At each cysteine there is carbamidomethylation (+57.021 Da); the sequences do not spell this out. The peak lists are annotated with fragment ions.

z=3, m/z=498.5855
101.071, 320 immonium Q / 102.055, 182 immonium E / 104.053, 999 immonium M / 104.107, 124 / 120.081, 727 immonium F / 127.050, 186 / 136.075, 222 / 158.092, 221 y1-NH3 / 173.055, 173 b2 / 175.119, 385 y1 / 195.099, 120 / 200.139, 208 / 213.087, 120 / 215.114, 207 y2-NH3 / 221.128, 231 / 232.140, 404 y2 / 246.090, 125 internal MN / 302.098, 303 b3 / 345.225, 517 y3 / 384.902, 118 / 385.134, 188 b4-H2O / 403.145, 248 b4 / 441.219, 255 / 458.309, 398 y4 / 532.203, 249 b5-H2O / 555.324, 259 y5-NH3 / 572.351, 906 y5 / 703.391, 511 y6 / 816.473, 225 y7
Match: DGETFQLMNLLGR (confidence 99%)
Modified residues: none
Chemical formula: C64H104N18O21S
Theoretical neutral mass: 1492.7344 Da
Error: +0.2 ppm
Backbone bonds with an ion: 10 of 12
Species: Rattus norvegicus
Precursor neutral mass: 1492.735 Da

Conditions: Sample species: Rattus norvegicus. Recorded for this sample: method: nanoLC-MS/MS, data-dependent acquisition, label-free. The proteins had been digested by trypsin.